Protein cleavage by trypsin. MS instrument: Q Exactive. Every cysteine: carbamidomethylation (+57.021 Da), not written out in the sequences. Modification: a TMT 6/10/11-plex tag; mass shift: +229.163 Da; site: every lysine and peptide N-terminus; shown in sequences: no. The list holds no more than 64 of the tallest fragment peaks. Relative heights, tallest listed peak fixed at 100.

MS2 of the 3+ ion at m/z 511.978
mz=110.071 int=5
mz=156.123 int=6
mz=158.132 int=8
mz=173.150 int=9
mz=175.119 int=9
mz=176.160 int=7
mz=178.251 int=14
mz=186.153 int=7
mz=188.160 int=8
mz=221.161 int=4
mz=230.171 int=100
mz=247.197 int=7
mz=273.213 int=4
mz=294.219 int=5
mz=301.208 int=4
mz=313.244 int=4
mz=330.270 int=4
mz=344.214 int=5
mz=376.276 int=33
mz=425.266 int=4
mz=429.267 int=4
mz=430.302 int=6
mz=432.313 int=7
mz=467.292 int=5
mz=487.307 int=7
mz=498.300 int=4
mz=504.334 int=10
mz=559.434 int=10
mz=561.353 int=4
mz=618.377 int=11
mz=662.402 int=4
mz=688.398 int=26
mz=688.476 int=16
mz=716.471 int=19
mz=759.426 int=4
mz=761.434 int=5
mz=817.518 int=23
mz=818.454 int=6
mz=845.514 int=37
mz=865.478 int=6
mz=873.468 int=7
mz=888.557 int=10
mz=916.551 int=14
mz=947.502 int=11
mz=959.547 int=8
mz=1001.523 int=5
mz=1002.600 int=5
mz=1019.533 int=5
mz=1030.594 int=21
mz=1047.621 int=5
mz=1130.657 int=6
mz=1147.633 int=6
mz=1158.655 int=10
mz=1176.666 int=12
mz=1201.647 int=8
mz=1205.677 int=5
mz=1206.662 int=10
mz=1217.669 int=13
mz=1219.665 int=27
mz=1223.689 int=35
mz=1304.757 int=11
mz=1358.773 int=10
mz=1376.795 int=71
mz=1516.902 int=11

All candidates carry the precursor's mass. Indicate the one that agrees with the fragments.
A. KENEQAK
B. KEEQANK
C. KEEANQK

(C)
The b and y ions that match come to 7 for A, 8 for B and 11 for C.

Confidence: confident
What each peak is:
ion	m/z
whole tag	230.171
b1++	294.219
y1	376.276
y2-NH3	487.307
y2	504.334
a1	559.434
y3	618.377
a2	688.476
b2	716.471
a3	817.518
y5	818.454
b3	845.514
a4	888.557
b4	916.551
y6	947.502
a5	1002.600
b5	1030.594
a6	1130.657
b6	1158.655